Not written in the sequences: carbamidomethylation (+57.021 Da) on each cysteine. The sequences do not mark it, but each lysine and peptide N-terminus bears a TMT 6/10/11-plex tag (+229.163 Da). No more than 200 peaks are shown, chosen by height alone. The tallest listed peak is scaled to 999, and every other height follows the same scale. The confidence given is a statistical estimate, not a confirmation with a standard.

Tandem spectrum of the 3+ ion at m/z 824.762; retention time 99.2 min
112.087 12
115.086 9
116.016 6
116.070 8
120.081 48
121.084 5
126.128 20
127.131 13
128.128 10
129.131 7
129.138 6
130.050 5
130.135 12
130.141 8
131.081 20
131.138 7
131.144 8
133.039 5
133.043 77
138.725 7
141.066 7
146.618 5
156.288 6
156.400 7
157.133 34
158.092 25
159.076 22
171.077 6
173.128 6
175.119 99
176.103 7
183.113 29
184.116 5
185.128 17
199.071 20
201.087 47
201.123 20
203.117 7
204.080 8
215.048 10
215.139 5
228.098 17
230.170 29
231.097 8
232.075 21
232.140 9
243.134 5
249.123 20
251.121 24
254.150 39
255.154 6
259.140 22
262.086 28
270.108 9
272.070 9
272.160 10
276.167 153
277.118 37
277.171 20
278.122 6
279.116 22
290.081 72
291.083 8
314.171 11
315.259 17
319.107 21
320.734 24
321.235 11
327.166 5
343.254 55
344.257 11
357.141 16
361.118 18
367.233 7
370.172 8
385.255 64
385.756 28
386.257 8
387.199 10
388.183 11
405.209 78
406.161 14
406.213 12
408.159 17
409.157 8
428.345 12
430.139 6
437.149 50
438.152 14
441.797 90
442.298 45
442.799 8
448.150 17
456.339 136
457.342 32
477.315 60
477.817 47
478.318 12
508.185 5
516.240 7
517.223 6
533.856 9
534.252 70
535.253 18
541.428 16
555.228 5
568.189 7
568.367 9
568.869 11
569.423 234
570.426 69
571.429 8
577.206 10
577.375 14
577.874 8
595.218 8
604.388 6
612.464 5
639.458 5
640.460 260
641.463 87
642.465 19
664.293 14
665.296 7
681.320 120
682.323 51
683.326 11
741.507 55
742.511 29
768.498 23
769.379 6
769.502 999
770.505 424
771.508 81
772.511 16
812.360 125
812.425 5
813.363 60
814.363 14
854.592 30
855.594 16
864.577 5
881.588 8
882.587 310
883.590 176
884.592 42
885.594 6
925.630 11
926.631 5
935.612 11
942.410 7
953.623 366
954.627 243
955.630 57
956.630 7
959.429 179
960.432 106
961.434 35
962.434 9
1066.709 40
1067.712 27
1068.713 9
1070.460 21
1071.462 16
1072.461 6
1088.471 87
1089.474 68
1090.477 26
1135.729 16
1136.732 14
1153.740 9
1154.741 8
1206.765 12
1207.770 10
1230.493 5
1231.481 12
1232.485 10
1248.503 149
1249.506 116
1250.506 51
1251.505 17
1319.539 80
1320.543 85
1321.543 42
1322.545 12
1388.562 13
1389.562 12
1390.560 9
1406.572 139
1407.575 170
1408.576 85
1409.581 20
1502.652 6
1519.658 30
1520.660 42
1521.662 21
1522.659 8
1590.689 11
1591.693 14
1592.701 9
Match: LLIAELAISACEFMFEETR
ID confidence: 99%
PTMs: only the fixed ones; Elemental formula: C108[13C]4H179N24[15N]O33S2; Calculated monoisotopic mass: 2471.2643 Da; Intensity explained: 91%; Bonds covered: 18 of 18; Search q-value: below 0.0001; From protein: Long-chain specific acyl-CoA dehydrogenase, mitochondrial (Acadl, P51174); Taxon: Mus musculus; Observed mass: 2471.264 Da; Order taken from the database: none
Peak annotations: [(112.09, "imm(R-NH3)"), (120.08, "imm(F)"), (121.08, "imm(F) isotope"), (126.13, "reporter"), (127.13, "reporter"), (128.13, "reporter"), (129.13, "reporter"), (129.14, "reporter"), (130.14, "reporter"), (130.14, "reporter"), (131.08, "internal SA-CO"), (131.14, "reporter"), (131.14, "reporter"), (133.04, "imm(C(cam))"), (141.07, "internal SA-H2O"), (157.13, "internal IA-CO"), (158.09, "y1-NH3"), (159.08, "internal SA"), (173.13, "internal IS-CO"), (175.12, "y1"), (183.11, "internal IS-H2O"), (184.12, "internal IS-H2O isotope"), (185.13, "internal IA"), (201.09, "internal AE"), (201.12, "internal IS"), (204.08, "internal AC-CO"), (215.14, "internal EL-CO"), (230.17, "intact tag"), (231.10, "internal ET"), (232.08, "internal AC"), (243.13, "internal EL"), (249.12, "internal EF-CO"), (251.12, "internal FM-CO"), (254.15, "internal AIS-H2O"), (255.15, "internal AIS-H2O isotope"), (259.14, "y2-NH3"), (262.09, "internal CE-CO"), (272.07, "internal CE-H2O"), (272.16, "internal AIS"), (276.17, "y2"), (277.12, "internal EF"), (277.17, "y2 isotope"), (278.12, "internal EF isotope"), (279.12, "internal FM"), (290.08, "internal CE"), (291.08, "internal CE isotope"), (314.17, "internal IAE"), (315.26, "a1"), (319.11, "internal SAC"), (343.25, "b1"), (344.26, "b1 isotope"), (361.12, "internal ACE"), (387.20, "y3-H2O"), (388.18, "y3-NH3"), (405.21, "y3"), (406.16, "internal FEE"), (406.21, "y3 isotope"), (408.16, "internal EFM"), (428.35, "a2"), (437.15, "internal CEF"), (438.15, "internal CEF isotope"), (448.15, "internal SACE"), (456.34, "b2"), (457.34, "b2 isotope"), (508.19, "internal ACEF"), (516.24, "y4-H2O"), (517.22, "y4-NH3"), (534.25, "y4"), (535.25, "y4 isotope"), (541.43, "a3"), (555.23, "internal EFMF"), (568.19, "internal CEFM"), (569.42, "b3"), (570.43, "b3 isotope"), (571.43, "b3 2nd isotope"), (612.46, "a4"), (640.46, "b4"), (641.46, "b4 isotope"), (642.47, "b4 2nd isotope"), (664.29, "y5-NH3"), (665.30, "y5-NH3 isotope"), (681.32, "y5"), (682.32, "y5 isotope"), (683.33, "y5 2nd isotope"), (741.51, "a5"), (742.51, "a5 isotope"), (769.50, "b5"), (770.51, "b5 isotope"), (771.51, "b5 2nd isotope"), (772.51, "b5 3rd isotope"), (812.36, "y6"), (813.36, "y6 isotope"), (814.36, "y6 2nd isotope"), (854.59, "a6"), (855.59, "a6 isotope"), (864.58, "b6-H2O"), (882.59, "b6"), (883.59, "b6 isotope"), (884.59, "b6 2nd isotope"), (885.59, "b6 3rd isotope"), (925.63, "a7"), (926.63, "a7 isotope"), (935.61, "b7-H2O"), (942.41, "y7-NH3"), (953.62, "b7"), (954.63, "b7 isotope"), (955.63, "b7 2nd isotope"), (956.63, "b7 3rd isotope"), (959.43, "y7"), (960.43, "y7 isotope"), (961.43, "y7 2nd isotope"), (962.43, "y7 3rd isotope"), (1066.71, "b8"), (1067.71, "b8 isotope"), (1068.71, "b8 2nd isotope"), (1070.46, "y8-H2O"), (1071.46, "y8-H2O isotope"), (1072.46, "y8-H2O 2nd isotope"), (1088.47, "y8"), (1089.47, "y8 isotope"), (1090.48, "y8 2nd isotope"), (1135.73, "b9-H2O"), (1136.73, "b9-H2O isotope"), (1153.74, "b9"), (1154.74, "b9 isotope"), (1206.77, "b10-H2O"), (1207.77, "b10-H2O isotope"), (1230.49, "y9-H2O"), (1231.48, "y9-NH3"), (1232.49, "y9-NH3 isotope"), (1248.50, "y9"), (1249.51, "y9 isotope"), (1250.51, "y9 2nd isotope"), (1251.51, "y9 3rd isotope"), (1319.54, "y10"), (1320.54, "y10 isotope"), (1321.54, "y10 2nd isotope"), (1322.55, "y10 3rd isotope"), (1388.56, "y11-H2O"), (1389.56, "y11-H2O isotope"), (1390.56, "y11-H2O 2nd isotope"), (1406.57, "y11"), (1407.58, "y11 isotope"), (1408.58, "y11 2nd isotope"), (1409.58, "y11 3rd isotope"), (1519.66, "y12"), (1520.66, "y12 isotope"), (1521.66, "y12 2nd isotope"), (1522.66, "y12 3rd isotope"), (1590.69, "y13"), (1591.69, "y13 isotope"), (1592.70, "y13 2nd isotope")]

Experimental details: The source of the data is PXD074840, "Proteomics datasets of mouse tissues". The sample is from Mus musculus. Sample details: strain: C57BL/6N; sex: male and female mixed in TMT set. The digesting enzyme was trypsin. Recorded with HCD fragmentation (instrument: Orbitrap Exploris 240).